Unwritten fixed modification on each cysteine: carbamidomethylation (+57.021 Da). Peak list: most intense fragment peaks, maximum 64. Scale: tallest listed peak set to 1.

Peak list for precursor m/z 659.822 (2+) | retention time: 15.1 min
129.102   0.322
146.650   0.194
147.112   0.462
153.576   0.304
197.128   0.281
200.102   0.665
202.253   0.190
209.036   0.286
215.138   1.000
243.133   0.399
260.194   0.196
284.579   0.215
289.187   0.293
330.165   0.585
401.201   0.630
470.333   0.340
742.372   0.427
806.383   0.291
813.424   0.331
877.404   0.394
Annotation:
129.102 y1-18
147.112 y1
215.138 a2
243.133 b2
289.187 y3
806.383 y8
813.424 y9-64
877.404 y9
Rank 1: ELAQAGNM[Oxidation]AQAAK
Confidence in the match: fairly confident
Other candidates: none in contention
PTMs: oxidation on M8
Chemical formula: C53H91N17O20S
Monoisotopic mass: 1317.6347 Da
Share of listed intensity explained: 45%
Bonds covered: 5 of 12
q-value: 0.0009
Observed mass: 1317.629 Da

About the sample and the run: Sample from Nitrospira moscoviensis. Experimental condition: run type: fraction series; strain: M-1; genome: NZ_CP011801.1; material: cells; medium: NOB mineral salts medium with nitrite; setting: membrane bioreactor, steady state; extract: soluble protein fraction, high pH reversed-phase fractionated; fraction: high pH fraction 8. For digestion, trypsin was used. Analysis was carried out on Q Exactive.